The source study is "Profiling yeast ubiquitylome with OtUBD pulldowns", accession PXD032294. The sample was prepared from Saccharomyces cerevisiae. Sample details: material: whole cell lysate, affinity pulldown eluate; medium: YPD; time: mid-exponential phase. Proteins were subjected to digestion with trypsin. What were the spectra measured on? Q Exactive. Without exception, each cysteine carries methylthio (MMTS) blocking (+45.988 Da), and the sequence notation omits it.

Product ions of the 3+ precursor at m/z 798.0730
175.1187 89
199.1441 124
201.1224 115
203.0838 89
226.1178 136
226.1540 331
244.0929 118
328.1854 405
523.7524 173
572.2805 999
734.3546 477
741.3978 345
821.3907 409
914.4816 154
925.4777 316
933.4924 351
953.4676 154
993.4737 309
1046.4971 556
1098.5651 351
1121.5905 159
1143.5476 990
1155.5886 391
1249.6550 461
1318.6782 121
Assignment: APKPPSYPSPVQPPQSPSFNNR (confidence 90%)
Calculated monoisotopic mass: 2391.1971 Da | Cleavages seen: 8 of 21 | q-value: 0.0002 | Order taken from the database: A1-Y7, P8-S9, P10-V11, P14-Q15, P17-N21
Assignments: y_1 at 175.1187, y_6 at 734.3546, y_7 at 821.3907, y_9 at 1046.4971, y_9²⁺ at 523.7524, y_10 at 1143.5476, y_10²⁺ at 572.2805, b_7 at 741.3978, b_9 at 925.4777, b_11 at 1121.5905, b_12 at 1249.6550, int(QP) at 226.1178, int(PK) at 226.1540